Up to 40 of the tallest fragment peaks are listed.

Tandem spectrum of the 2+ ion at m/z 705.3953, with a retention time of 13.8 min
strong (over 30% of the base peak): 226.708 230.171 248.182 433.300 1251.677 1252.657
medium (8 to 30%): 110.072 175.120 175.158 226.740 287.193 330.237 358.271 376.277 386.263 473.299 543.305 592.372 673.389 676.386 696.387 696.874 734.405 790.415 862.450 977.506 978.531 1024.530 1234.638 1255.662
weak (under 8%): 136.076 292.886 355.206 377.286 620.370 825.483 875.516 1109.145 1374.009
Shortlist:
1. [TMT6plex]-GVSFNQDGK[TMT6plex]	probable
Chemical formula: C56[13C]8H102N14[15N]2O19; Mass error: +3.1 ppm; Explained intensity: 48%; Bonds covered: 8 of 8; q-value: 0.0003; Measured neutral mass: 1408.776 Da; Stretches of unproven order: none
What each peak is:
376.277  y1
433.300  y2
676.386  y4
790.415  y5
1024.530  y7
287.193  b1
386.263  b2
473.299  b3
620.370  b4
734.405  b5
862.450  b6
977.506  b7
358.271  a2
592.372  a4
696.387  p-H2O++
696.874  p-NH3++
230.171  cleaved tag
377.286  y1 iso1

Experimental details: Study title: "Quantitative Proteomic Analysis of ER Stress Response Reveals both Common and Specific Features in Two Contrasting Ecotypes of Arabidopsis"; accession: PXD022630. Sample source (organism): Arabidopsis thaliana. Sample details: material: whole seedlings. Digestion protease: trypsin. MS2 spectra: HCD, acquired on Q Exactive.